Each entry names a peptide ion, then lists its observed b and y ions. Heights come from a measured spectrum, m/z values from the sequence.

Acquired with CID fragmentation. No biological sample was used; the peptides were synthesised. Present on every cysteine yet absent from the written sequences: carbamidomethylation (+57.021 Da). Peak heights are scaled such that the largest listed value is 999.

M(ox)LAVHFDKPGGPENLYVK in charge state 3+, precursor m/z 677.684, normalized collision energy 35
(246.18,27) y2
(261.13,120) b2
(332.16,146) b3
(409.24,27) y3
(431.23,67) b4
(522.33,13) y4
(528.27,53) b9(2+)
(537.28,400) y10(2+)
(568.29,80) b5
(585.29,27) b11(2+)
(601.33,67) y11(2+)
(636.37,40) y5
(658.85,53) y12(2+)
(698.34,53) b13(2+)
(715.36,40) b6
(732.38,200) y13(2+)
(755.36,27) b14(2+)
(800.91,999) y14(2+)
(811.90,133) b15(2+)
(830.39,93) b7
(850.44,613) y15(2+)
(862.47,80) y7
(885.96,666) y16(2+)
(893.44,200) b16(2+)
(919.49,53) y8
(942.97,293) b17(2+)
(958.48,120) b8
(976.51,93) y9
(1055.53,27) b9
(1073.56,226) y10
(1201.66,27) y11
(1316.68,27) y12

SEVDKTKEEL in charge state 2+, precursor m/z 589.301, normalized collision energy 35
(217.08,589) b2
(261.14,20) y2
(316.15,100) b3
(374.22,60) y6(2+)
(390.19,20) y3
(394.71,10) b7(2+)
(431.18,190) b4
(459.23,80) b8(2+)
(481.26,999) y8(2+)
(518.28,140) y4
(523.75,649) b9(2+)
(545.78,90) y9(2+)
(559.27,100) b5
(619.33,330) y5
(660.32,140) b6
(747.42,370) y6
(788.41,190) b7
(862.45,559) y7
(917.46,180) b8
(961.52,420) y8
(1046.50,30) b9

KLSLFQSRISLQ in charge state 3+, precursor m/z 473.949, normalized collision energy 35
(147.08,90) y1
(260.16,70) y2
(295.19,10) b5(2+)
(347.19,30) y3
(359.22,50) b6(2+)
(402.73,10) b7(2+)
(416.24,50) y7(2+)
(442.30,50) b4
(460.28,40) y4
(480.78,30) b8(2+)
(537.33,200) b9(2+)
(580.84,190) b10(2+)
(589.37,60) b5
(616.38,20) y5
(637.39,999) b11(2+)
(646.37,60) y11(2+)
(703.41,80) y6
(831.47,10) y7

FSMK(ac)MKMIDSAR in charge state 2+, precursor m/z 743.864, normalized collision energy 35
(235.11,30) b2
(246.16,30) y2
(333.19,999) y3
(366.15,20) b3
(410.72,20) y7(2+)
(448.22,330) y4
(463.72,10) b7(2+)
(476.24,150) y8(2+)
(520.26,60) b8(2+)
(536.25,210) b4
(561.30,869) y5
(577.77,50) b9(2+)
(621.29,30) b10(2+)
(626.81,969) y10(2+)
(656.81,40) b11(2+)
(667.29,220) b5
(670.33,549) y11(2+)
(692.34,979) y6
(795.39,60) b6
(820.43,699) y7
(926.43,250) b7
(951.48,939) y8
(1039.51,270) b8
(1121.58,190) y9
(1154.54,749) b9
(1241.57,30) b10
(1252.62,60) y10
(1312.61,70) b11

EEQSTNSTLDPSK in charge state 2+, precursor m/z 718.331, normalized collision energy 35
(234.14,113) y2
(331.20,999) y3
(387.15,19) b3
(431.22,19) y8(2+)
(446.22,848) y4
(474.18,94) b4
(525.26,75) y10(2+)
(559.31,189) y5
(575.23,170) b5
(589.29,320) y11(2+)
(653.81,320) y12(2+)
(660.36,396) y6
(689.27,132) b6
(747.39,377) y7
(861.43,509) y8
(877.35,19) b8
(962.48,377) y9
(990.44,226) b9
(1049.51,622) y10
(1105.46,509) b10
(1177.57,57) y11

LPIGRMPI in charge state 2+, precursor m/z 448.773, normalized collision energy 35
(211.14,80) b2
(324.23,20) b3
(343.70,50) y6(2+)
(360.20,30) y3
(392.23,999) y7(2+)
(537.35,30) b5
(573.32,170) y5
(686.40,200) y6
(783.45,60) y7